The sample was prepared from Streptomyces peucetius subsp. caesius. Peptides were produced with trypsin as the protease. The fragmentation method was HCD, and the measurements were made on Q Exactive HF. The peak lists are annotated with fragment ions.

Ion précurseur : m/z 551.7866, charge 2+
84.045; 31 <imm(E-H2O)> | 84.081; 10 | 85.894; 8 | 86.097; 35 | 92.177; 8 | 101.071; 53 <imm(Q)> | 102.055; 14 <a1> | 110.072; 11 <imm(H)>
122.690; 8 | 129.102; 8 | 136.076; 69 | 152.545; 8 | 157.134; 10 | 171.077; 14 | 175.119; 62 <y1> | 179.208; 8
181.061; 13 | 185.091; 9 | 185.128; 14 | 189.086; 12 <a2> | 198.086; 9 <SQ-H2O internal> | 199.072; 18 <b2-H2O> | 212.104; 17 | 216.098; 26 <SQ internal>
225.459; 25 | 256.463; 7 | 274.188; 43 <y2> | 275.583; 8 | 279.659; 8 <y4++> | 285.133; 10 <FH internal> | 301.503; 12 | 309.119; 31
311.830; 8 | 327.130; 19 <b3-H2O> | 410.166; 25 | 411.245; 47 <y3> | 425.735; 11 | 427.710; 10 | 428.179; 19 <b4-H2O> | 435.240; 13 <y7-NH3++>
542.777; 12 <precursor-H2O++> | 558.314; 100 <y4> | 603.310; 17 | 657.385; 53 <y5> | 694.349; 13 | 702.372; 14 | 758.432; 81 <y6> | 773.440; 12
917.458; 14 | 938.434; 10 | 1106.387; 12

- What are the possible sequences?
  ESQTVFHVR - very strong, 99%

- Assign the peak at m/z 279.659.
  Peak m/z 279.659 -> y4++: the last 4 residues (FHVR), charge 2+.